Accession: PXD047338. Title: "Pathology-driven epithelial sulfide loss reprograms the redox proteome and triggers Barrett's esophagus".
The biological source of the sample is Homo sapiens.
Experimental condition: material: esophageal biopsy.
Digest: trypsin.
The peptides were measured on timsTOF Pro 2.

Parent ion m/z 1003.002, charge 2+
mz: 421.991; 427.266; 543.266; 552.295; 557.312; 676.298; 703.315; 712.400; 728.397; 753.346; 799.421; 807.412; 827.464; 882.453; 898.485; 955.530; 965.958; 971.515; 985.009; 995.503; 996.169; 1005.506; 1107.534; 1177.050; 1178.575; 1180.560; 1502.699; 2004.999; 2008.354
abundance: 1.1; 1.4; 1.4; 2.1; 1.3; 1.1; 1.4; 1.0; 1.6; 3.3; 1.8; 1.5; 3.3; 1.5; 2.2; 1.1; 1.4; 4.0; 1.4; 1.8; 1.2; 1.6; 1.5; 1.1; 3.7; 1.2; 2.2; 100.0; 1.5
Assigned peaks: y_11 = 1107.534, y_12 = 1178.575, b_4 = 427.266, b_7 = 728.397, b_8 = 827.464, b_9 = 898.485, b_10 = 955.530, b_11-NH3 = 995.503
Plausible peptides: {"AIKNDSVVAGGGAIEM[Oxidation]ELSK": 0.90}
Modifications: oxidation on M16; Molecular formula: C84H145N23O31S; Source protein: T-complex protein 1 subunit eta (CCT7, Q99832); Species: Homo sapiens; Precursor neutral mass: 2003.989 Da; Stretches of unproven order: A1-N4, D5-V7, G11-K20